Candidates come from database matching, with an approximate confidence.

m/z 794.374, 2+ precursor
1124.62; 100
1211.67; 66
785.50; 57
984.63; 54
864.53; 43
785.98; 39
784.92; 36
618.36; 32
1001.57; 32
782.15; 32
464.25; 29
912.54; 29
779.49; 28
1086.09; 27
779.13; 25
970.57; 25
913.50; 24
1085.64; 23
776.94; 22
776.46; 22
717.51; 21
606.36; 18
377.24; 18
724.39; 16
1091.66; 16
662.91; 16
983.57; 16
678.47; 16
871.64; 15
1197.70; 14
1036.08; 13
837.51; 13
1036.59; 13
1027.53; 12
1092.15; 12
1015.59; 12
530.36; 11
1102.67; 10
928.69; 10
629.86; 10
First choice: ATEPAAVHSYPSDSR (prob. 75%)
Explained peaks: 377.24 is y3, 464.25 is y4, 724.39 is y6, 864.53 is b9, 1027.53 is b10, 1124.62 is b11, 1211.67 is b12, 606.36 is b12++, 785.50 is precursor-H2O++

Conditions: enzyme=trypsin. Mass spectrometer used: LTQ Orbitrap Elite. Fragment tolerance: 0.5 m/z.